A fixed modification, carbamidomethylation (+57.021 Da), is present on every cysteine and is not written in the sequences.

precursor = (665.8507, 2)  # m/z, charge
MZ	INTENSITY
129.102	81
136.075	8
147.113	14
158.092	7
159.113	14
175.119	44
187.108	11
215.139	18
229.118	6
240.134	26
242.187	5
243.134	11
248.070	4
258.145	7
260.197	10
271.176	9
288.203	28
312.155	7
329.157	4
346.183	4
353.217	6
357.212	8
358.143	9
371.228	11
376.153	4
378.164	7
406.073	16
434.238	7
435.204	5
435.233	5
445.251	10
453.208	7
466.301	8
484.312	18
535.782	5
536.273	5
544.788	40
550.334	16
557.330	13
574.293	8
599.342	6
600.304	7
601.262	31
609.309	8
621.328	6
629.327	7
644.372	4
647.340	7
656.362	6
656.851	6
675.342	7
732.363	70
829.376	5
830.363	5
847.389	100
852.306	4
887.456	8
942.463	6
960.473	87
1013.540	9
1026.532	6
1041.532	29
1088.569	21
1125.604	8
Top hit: LEKLDGTEVNGR - 99%
Modified residues: none; Calculated monoisotopic mass: 1329.6888 Da; Precursor mass error: -1.5 ppm; Taxon: Homo sapiens; Residues whose order the peaks leave open: N10-G11
Labelled peaks:
mz,ion
175.119,y1 +R
346.183,y3 +NG
445.251,y4 +V
574.293,y5 +E
675.342,y6 +T
732.363,y7 +G
847.389,y8 +D
960.473,y9 +L
1088.569,y10 +K
544.788,y10 2+
609.309,y11 2+ +E
243.134,b2 +LE
371.228,b3 +K
484.312,b4 +L
599.342,b5 +D
656.362,b6 +G
158.092,y1-NH3
329.157,y3-NH3
829.376,y8-H2O
830.363,y8-NH3
942.463,y9-H2O
535.782,y10-H2O 2+
536.273,y10-NH3 2+
600.304,y11-H2O 2+
353.217,b3-H2O
466.301,b4-H2O
215.139,a2
656.851,precursor-H2O 2+
229.118,internal-LD
240.134,internal-EK-H2O
242.187,internal-KL
258.145,internal-EK
357.212,internal-KLD

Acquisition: This sample is of Homo sapiens origin. Sample details: clinical group: histologically normal; time: fetal; material: gut; extract: basic reversed-phase peptide fractionation; method: basic reversed-phase fractionation, LTQ Orbitrap Elite; fraction: 22. MS2 fragmentation method: HCD.